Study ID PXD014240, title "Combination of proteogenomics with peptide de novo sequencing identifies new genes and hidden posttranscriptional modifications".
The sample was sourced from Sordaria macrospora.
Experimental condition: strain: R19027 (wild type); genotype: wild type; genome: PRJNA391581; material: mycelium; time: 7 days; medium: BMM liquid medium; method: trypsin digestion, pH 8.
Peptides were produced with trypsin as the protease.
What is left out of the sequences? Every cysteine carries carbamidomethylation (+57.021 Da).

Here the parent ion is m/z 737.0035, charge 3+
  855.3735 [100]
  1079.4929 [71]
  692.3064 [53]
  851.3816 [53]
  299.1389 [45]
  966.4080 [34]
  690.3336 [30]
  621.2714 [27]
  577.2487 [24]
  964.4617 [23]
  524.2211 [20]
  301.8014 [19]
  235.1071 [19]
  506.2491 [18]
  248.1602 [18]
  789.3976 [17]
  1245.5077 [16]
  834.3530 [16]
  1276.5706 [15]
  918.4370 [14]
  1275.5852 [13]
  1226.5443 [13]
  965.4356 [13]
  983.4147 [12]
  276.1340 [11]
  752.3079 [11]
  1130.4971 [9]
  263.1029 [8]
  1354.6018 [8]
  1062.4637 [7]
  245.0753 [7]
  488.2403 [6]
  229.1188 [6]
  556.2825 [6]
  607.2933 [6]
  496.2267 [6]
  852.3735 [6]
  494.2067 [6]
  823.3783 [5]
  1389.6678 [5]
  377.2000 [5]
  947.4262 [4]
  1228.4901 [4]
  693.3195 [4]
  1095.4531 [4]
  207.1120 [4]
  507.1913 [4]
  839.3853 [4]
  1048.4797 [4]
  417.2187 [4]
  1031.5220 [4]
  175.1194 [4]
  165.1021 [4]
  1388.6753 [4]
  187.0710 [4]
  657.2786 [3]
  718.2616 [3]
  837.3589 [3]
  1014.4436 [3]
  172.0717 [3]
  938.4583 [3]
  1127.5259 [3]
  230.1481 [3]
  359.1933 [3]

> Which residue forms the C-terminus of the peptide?
The residue is lysine (K).

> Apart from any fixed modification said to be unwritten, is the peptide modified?
The answer is no.

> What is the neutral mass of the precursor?
2207.989 Da; that is (m/z − 1.00728) times 3.

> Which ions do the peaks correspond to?
248.1602,y2 +TK
377.2000,y3 +E
506.2491,y4 +E
692.3064,y6 +AD
855.3735,y7 +Y
983.4147,y8 +Q
1130.4971,y9 +F
1245.5077,y10 +D
172.0717,b2 +NG
524.2211,b5 +NTH
621.2714,b6 +P
752.3079,b7 +M
851.3816,b8 +V
964.4617,b9 +I
1079.4929,b10 +D
1226.5443,b11 +F
1354.6018,b12 +Q
852.3735,b15++ +YAD
230.1481,y2-H2O
359.1933,y3-H2O
488.2403,y4-H2O
837.3589,y7-H2O
965.4356,y8-H2O
966.4080,y8-NH3
1228.4901,y10-NH3
507.1913,b5-NH3
834.3530,b8-NH3
947.4262,b9-NH3
1062.4637,b10-NH3
496.2267,a5
187.0710,internal AD
207.1120,internal YA-CO
229.1188,internal ID
235.1071,internal YA
245.0753,internal DE
263.1029,internal DF
276.1340,internal FQ

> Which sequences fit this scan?
1) NGNTHPMVIDFQYADEETK - near certain

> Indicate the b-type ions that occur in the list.
b2, b5, b6, b7, b8, b9, b10, b11, b12 and b15.